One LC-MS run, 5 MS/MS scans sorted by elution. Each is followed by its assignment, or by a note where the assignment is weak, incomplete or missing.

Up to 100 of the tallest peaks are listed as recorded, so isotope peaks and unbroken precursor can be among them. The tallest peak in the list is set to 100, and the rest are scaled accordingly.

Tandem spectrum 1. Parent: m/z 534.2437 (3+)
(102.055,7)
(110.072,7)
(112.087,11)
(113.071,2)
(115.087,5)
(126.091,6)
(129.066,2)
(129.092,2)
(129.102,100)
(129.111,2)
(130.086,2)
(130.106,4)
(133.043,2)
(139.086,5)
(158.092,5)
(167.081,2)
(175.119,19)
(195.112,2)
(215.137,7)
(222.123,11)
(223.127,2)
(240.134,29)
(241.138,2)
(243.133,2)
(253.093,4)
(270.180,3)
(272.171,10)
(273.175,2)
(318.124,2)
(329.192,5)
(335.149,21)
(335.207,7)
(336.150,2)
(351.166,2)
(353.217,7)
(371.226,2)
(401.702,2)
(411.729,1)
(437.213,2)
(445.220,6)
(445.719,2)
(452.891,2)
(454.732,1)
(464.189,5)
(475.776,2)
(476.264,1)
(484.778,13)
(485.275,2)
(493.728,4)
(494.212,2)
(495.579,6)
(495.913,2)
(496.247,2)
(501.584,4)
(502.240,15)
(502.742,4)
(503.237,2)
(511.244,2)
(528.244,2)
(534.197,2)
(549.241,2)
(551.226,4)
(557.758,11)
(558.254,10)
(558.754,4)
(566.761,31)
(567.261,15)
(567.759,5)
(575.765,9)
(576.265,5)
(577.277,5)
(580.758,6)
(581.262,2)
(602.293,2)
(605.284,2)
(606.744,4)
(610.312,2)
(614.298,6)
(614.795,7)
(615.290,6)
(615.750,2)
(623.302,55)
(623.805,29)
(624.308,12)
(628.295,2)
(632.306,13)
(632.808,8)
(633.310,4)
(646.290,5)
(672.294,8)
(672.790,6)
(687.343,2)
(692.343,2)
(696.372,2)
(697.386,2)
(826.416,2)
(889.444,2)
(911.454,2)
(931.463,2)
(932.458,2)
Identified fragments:
102.055: a1
112.087: immonium R-NH3
133.043: immonium C(cam)
158.092: y1-NH3
175.119: y1
215.137: internal LE-CO
240.134: b2-H2O
241.138: b2-H2O 13C
243.133: internal LE
318.124: y2-NH3
335.149: y2
336.150: y2 13C
353.217: b3-H2O
371.226: b3
401.702: y6-H3PO4²⁺
445.220: y7-H3PO4²⁺
445.719: y7-H3PO4²⁺ 13C
464.189: y3
494.212: y7²⁺
501.584: p-H3PO4³⁺
502.240: y8-H3PO4²⁺
502.742: y8-H3PO4²⁺ 13C
528.244: p-H2O³⁺
551.226: y8²⁺
566.761: y9-H3PO4²⁺
567.261: y9-H3PO4²⁺ 13C
567.759: y9-H3PO4²⁺ 13C2
577.277: y4
606.744: y9-H2O²⁺
615.750: y9²⁺
623.302: y10-H3PO4²⁺
623.805: y10-H3PO4²⁺ 13C
624.308: y10-H3PO4²⁺ 13C2
646.290: y5-H3PO4
672.294: y10²⁺
672.790: y10²⁺ 13C
687.343: y11-H3PO4²⁺
889.444: y7-H3PO4
Peptide call: EKLENSRS(ph)LEC(cam)R
How sure: 0.95
Alternative assignments: none found
Precursor mass error: +1.0 ppm | Cleavages seen: 8 of 11

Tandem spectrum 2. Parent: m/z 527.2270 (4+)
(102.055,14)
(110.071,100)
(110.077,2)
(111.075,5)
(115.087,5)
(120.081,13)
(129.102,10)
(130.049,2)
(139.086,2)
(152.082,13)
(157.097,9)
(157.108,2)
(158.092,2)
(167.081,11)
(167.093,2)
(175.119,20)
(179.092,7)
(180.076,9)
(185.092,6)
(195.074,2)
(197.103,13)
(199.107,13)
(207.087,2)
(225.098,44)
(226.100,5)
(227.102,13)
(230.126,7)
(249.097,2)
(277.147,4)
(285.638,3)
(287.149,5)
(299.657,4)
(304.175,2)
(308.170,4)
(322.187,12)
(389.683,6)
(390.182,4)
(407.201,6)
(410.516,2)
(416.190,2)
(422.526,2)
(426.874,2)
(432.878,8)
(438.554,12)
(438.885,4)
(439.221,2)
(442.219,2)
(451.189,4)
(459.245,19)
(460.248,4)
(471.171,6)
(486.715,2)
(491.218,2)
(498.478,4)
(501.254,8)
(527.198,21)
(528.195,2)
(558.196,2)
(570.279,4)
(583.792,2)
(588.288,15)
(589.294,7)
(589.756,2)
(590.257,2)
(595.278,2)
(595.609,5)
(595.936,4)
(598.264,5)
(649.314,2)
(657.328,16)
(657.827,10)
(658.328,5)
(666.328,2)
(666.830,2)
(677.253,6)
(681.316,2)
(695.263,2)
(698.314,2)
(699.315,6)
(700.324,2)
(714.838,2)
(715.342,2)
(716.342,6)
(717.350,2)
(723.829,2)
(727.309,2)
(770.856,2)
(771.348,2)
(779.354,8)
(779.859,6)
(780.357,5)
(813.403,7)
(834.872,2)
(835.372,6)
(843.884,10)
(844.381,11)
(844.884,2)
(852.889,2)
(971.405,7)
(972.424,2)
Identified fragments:
102.055: immonium E
110.071: immonium H
111.075: immonium H 13C
120.081: immonium F
157.097: internal SP-CO
157.108: y1-H2O
158.092: y1-NH3
167.081: internal SP-H2O
175.119: y1
185.092: internal SP
197.103: a2
199.107: internal PE-CO
207.087: b2-H2O
225.098: b2
226.100: b2 13C
227.102: internal PE
230.126: y3²⁺
285.638: y4-H2O²⁺
304.175: y2-H2O
322.187: y2
407.201: y6²⁺
442.219: y3-NH3
451.189: b4
459.245: y3
460.248: y3 13C
471.171: internal PEED
570.279: y4-H2O
583.792: y9-H3PO4²⁺
588.288: y4
589.294: y4 13C
598.264: b10-H3PO4²⁺
657.328: y10-H3PO4²⁺
657.827: y10-H3PO4²⁺ 13C
658.328: y10-H3PO4²⁺ 13C2
677.253: b6-H2O
695.263: b6
699.315: y5-NH3
700.324: y5-NH3 13C
714.838: y11-H3PO4²⁺
715.342: y11-H3PO4²⁺ 13C
716.342: y5
717.350: y5 13C
779.354: y12-H3PO4²⁺
779.859: y12-H3PO4²⁺ 13C
780.357: y12-H3PO4²⁺ 13C2
813.403: y6
843.884: y13-H3PO4²⁺
844.381: y13-H3PO4²⁺ 13C
844.884: y13-H3PO4²⁺ 13C2
Peptide call: HSPEEDFRQS(ph)PQEHFR
How sure: 0.99
Alternative assignments: none found
Precursor mass error: +1.7 ppm | Cleavages seen: 9 of 15

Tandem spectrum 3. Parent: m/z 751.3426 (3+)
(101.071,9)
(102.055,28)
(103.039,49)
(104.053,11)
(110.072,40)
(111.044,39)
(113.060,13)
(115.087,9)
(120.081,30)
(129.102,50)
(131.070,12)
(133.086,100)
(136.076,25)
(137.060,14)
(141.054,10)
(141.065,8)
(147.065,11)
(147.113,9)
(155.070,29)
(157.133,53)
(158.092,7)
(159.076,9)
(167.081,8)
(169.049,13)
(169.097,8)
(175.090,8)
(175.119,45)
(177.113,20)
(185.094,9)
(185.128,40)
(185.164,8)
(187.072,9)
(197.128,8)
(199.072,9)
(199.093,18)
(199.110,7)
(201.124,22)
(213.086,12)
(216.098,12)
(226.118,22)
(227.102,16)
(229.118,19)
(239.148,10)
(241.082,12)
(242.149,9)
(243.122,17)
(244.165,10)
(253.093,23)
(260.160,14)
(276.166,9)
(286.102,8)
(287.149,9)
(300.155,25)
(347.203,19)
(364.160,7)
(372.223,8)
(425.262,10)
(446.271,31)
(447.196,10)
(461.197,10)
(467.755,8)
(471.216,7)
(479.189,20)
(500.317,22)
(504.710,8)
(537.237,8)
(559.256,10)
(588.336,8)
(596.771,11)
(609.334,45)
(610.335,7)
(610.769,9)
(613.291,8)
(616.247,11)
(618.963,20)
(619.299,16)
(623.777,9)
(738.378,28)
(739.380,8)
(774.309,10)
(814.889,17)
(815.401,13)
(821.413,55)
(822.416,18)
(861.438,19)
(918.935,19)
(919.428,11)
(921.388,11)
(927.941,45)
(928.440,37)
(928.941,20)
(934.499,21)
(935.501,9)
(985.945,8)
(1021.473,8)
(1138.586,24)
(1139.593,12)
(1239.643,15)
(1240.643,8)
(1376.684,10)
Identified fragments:
102.055: immonium E
110.072: immonium H
120.081: immonium F
136.076: immonium Y
157.133: a2
158.092: y1-NH3
175.119: y1
185.128: b2
276.166: y2
300.155: b3
347.203: y3
364.160: internal PEH
446.271: y4
467.755: y8-H3PO4²⁺
479.189: internal DPEH
537.237: b10²⁺
609.334: y5
610.335: y5 13C
610.769: b11²⁺
616.247: internal PEHDH
738.378: y6
739.380: y6 13C
814.889: y14-H3PO4²⁺
821.413: y7-H3PO4
822.416: y7-H3PO4 13C
927.941: y16-H3PO4²⁺
928.440: y16-H3PO4²⁺ 13C
928.941: y16-H3PO4²⁺ 13C2
934.499: y8-H3PO4
935.501: y8-H3PO4 13C
1138.586: y10-H3PO4
1139.593: y10-H3PO4 13C
1239.643: y11-H3PO4
1240.643: y11-H3PO4 13C
1376.684: y12-H3PO4
Peptide call: IADPEHDHTGFLT(ph)EYVATR
How sure: 0.99
Alternative assignments: none found
Precursor mass error: +5.0 ppm | Cleavages seen: 10 of 18

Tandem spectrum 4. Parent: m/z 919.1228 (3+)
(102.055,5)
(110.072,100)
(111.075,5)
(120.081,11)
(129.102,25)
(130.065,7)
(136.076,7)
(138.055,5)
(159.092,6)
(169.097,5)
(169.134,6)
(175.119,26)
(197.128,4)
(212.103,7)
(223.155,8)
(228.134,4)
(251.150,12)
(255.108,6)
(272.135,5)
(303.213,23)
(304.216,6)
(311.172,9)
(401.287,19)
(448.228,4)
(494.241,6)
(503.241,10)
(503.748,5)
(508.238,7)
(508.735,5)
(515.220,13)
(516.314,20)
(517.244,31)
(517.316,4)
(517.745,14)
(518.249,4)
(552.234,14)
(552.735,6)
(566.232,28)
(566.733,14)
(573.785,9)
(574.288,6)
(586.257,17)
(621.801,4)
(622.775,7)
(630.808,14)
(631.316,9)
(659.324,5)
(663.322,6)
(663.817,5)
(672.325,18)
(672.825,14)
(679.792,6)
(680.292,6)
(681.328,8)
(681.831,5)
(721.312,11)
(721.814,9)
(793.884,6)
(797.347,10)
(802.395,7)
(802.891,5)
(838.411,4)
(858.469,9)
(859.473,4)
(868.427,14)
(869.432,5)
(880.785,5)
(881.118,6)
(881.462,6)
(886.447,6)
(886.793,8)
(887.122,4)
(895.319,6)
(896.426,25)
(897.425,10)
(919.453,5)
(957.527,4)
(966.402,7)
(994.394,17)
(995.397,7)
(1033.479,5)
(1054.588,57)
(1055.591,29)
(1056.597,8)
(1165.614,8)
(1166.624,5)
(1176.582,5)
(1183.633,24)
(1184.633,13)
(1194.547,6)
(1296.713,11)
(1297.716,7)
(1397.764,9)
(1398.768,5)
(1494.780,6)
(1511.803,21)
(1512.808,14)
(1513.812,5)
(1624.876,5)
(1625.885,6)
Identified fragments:
102.055: immonium E
110.072: immonium H
111.075: immonium H 13C
169.097: internal AP
169.134: internal PV-CO
175.119: y1
197.128: internal PV
212.103: internal PN
223.155: internal HI-CO
228.134: internal IN
251.150: internal HI
255.108: b2-NH3
272.135: b2
311.172: internal PNV
401.287: y3
448.228: internal PNVH
515.220: b5-H3PO4
516.314: y4
517.244: b10-H3PO4²⁺
517.316: y4 13C
517.745: b10-H3PO4²⁺ 13C
518.249: b10-H3PO4²⁺ 13C2
566.232: b10²⁺
566.733: b10²⁺ 13C
573.785: b11-H3PO4²⁺
574.288: b11-H3PO4²⁺ 13C
586.257: b6-H3PO4
622.775: b11²⁺
630.808: b12-H3PO4²⁺
631.316: b12-H3PO4²⁺ 13C
679.792: b12²⁺
680.292: b12²⁺ 13C
681.328: b13-H3PO4²⁺
681.831: b13-H3PO4²⁺ 13C
721.312: b13-H2O²⁺
721.814: b13-H2O²⁺ 13C
797.347: b8-H3PO4
802.395: b15-H3PO4²⁺
802.891: b15-H3PO4²⁺ 13C
858.469: y7
859.473: y7 13C
886.447: p-H3PO4³⁺
895.319: b8
896.426: b9-H3PO4
897.425: b9-H3PO4 13C
957.527: y8
966.402: a9
994.394: b9
995.397: b9 13C
1033.479: b10-H3PO4
1054.588: y9
1055.591: y9 13C
1056.597: y9 13C2
1165.614: y10-H2O
1166.624: y10-H2O 13C
1183.633: y10
1184.633: y10 13C
1296.713: y11
1297.716: y11 13C
1397.764: y12
1398.768: y12 13C
1494.780: y13-NH3
1511.803: y13
1512.808: y13 13C
1513.812: y13 13C2
1624.876: y14
1625.885: y14 13C
Peptide call: DRSSS(ph)APNVHINTIEPVNIDDLIR
How sure: 0.50
Alternative assignments: DRSS(ph)SAPNVHINTIEPVNIDDLIR, probability 0.25; DRS(ph)SSAPNVHINTIEPVNIDDLIR, probability 0.20
The fragments leave the site open.

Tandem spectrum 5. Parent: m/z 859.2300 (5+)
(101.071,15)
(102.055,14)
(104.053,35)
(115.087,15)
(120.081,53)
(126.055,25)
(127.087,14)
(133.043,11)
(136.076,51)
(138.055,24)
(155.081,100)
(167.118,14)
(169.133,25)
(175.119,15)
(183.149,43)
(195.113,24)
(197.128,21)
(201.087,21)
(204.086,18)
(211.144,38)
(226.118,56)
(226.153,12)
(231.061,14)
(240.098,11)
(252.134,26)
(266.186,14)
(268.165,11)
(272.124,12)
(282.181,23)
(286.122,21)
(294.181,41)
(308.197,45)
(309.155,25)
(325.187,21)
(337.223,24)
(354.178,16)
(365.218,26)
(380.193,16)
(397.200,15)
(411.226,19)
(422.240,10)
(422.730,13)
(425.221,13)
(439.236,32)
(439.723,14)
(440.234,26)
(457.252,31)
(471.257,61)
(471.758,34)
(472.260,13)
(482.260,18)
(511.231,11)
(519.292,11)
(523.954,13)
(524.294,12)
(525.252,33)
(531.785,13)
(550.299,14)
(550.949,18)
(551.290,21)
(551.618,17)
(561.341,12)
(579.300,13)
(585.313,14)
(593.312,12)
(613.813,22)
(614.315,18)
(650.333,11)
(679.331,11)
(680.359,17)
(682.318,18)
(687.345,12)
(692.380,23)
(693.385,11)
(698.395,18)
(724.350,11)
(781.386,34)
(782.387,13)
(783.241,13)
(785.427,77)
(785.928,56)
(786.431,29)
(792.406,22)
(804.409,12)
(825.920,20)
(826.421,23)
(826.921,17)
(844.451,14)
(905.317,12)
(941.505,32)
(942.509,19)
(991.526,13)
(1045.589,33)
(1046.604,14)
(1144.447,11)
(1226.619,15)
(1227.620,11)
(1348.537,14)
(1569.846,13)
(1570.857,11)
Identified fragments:
101.071: immonium Q
102.055: immonium E
104.053: immonium M
120.081: immonium F
133.043: immonium C(cam)
175.119: y1
457.252: y4
523.954: y14³⁺
585.313: y5
680.359: y12²⁺
698.395: y6
785.427: y14²⁺
785.928: y14²⁺ 13C
786.431: y14²⁺ 13C2
905.317: b7
1045.589: y9
1348.537: b11
1569.846: y14
1570.857: y14 13C
Peptide call: RSDS(ph)MTFLGC(cam)IPPNPFEVPLAEAIPLADQPHLLQPNAR
How sure: 0.25
Alternative assignments: RSDSMT(ph)FLGC(cam)IPPNPFEVPLAEAIPLADQPHLLQPNAR, probability 0.20; RS(ph)DSMTFLGC(cam)IPPNPFEVPLAEAIPLADQPHLLQPNAR, probability 0.15
The fragments leave the site open.

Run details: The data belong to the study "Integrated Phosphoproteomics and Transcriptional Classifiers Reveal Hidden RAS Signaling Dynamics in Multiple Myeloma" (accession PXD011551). Organism(s): Homo sapiens. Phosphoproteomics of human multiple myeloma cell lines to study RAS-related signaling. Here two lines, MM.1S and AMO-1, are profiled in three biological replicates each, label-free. Experimental condition: health: multiple myeloma; strain: AMO-1; extract: phosphopeptide enrichment (Fe3+-IMAC). Protein cleavage by trypsin. Instrument = Q Exactive Plus; fragmentation = HCD.